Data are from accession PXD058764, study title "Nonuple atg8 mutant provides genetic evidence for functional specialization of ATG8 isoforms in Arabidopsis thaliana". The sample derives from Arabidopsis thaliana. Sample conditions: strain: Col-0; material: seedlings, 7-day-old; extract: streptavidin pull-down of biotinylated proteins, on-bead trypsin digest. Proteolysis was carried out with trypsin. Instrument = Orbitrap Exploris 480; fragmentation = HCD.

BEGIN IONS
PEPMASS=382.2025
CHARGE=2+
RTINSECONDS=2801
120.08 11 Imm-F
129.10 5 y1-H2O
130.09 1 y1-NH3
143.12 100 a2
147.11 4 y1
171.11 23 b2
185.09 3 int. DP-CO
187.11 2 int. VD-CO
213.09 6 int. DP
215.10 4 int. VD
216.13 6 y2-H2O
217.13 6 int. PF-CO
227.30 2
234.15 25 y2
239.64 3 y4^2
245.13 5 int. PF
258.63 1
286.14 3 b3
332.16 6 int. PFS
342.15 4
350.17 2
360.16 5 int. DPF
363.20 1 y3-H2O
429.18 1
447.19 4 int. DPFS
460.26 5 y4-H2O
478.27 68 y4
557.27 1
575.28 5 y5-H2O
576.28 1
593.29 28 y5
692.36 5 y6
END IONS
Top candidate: AVDPFSK (good)
Mods: none
Elemental formula: C35H54N8O11
Calculated mass: 762.3912 Da
Intensity explained: 97%
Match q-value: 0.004
Order not fixed by the main ion series: P4-F5